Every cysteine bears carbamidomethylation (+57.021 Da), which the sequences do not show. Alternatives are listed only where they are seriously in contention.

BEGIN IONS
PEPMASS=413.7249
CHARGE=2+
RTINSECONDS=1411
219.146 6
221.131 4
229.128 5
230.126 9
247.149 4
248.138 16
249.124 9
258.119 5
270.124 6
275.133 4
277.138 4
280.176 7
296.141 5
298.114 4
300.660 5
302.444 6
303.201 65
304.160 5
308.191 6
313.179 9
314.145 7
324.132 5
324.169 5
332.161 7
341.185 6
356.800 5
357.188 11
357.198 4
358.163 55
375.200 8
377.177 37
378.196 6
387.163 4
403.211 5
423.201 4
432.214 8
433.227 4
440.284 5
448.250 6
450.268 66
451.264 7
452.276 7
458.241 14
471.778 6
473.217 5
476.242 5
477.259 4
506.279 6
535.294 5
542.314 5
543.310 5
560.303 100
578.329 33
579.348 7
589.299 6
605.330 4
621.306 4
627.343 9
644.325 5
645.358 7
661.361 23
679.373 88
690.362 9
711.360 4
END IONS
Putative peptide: FTQFVGK [very likely]
Formula: C40H59N9O10
Calculated monoisotopic mass: 825.4385 Da
Precursor mass error: -3.9 ppm
Intensity explained: 41%
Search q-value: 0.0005
Protein: Glutamyl-tRNA(Gln) amidotransferase subunit A (gatA, B8GZJ5)
Protein's organism: Caulobacter vibrioides
Neutral mass: 825.435 Da
Cleavage: one end was not made by the enzyme
Peak identities: 303.20 y3; 450.27 y4; 578.33 y5; 679.37 y6; 249.12 b2; 377.18 b3; 661.36 y6-H2O; 221.13 a2; 375.20 int QFV

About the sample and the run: In terms of species, the sample is from Caulobacter vibrioides NA1000. Recorded for this sample: strain: NA1000; medium: PYE. Enzyme: trypsin. MS instrument: timsTOF Pro.